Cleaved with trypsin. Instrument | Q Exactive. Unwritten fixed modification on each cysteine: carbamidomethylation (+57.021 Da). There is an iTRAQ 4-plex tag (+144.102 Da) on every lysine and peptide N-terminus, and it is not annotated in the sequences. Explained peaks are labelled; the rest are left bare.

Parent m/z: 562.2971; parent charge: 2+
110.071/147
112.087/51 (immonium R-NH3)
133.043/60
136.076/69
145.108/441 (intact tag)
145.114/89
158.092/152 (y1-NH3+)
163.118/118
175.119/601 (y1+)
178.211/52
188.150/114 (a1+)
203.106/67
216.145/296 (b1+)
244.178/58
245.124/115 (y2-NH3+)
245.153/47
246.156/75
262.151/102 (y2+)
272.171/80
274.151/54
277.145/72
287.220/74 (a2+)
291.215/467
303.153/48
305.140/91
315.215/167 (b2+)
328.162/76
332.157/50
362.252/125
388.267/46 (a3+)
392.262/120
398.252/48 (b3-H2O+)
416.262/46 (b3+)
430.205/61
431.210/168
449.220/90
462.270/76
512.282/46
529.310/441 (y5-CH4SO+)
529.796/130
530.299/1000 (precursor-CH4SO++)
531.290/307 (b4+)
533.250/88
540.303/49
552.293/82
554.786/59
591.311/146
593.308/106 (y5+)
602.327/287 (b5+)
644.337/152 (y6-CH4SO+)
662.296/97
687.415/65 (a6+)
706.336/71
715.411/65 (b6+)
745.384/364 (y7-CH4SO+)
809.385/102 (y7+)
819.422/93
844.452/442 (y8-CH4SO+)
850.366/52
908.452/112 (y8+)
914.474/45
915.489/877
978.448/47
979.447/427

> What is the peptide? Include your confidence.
{"AVTDAIM[+15.9949]SR": "99%"}

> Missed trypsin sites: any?
No.